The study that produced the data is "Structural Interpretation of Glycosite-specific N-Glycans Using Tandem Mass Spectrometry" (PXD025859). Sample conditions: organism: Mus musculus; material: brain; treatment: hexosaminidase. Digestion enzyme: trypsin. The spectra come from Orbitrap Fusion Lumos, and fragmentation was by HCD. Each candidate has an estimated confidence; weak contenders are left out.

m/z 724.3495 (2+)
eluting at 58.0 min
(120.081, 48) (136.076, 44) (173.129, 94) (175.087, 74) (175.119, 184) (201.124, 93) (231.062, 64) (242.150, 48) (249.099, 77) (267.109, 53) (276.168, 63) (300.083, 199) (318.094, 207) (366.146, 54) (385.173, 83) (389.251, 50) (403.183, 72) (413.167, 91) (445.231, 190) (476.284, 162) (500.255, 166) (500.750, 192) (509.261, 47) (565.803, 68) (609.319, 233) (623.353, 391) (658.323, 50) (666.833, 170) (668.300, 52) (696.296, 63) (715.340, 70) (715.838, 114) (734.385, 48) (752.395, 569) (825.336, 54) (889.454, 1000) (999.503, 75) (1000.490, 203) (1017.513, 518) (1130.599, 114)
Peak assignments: 175.119 (y1), 276.168 (y2), 389.251 (y3), 476.284 (y4), 623.353 (y5), 752.395 (y6), 889.454 (y7), 445.231 (y7++), 1017.513 (y8), 509.261 (y8++), 1130.599 (y9), 565.803 (y9++), 609.319 (y10++), 666.833 (y11++), 231.062 (b2), 318.094 (b3), 696.296 (b6), 825.336 (b7), 734.385 (y6-H2O), 999.503 (y8-H2O), 1000.490 (y8-NH3), 500.255 (y8-H2O++), 500.750 (y8-NH3++), 658.323 (y11-NH3++), 300.083 (b3-H2O), 668.300 (a6), 715.340 (precursor-H2O++), 715.838 (precursor-NH3++), 173.129 (SI-CO internal), 201.124 (SI internal), 242.150 (IQ internal), 249.099 (HE-H2O internal), 267.109 (HE internal), 120.081 (Imm-F)
Peptide: DN(+0.98)SIQHEFSLTR
Reliability: 99%
Molecular formula: C61H94N18O23
Precursor mass error: +7.3 ppm
Cleavages seen: 11 of 11
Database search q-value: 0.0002
Protein: Thy-1 membrane glycoprotein (Thy1, P01831)
Residues: 46-57
Precursor neutral mass: 1446.684 Da
Order taken from the database: none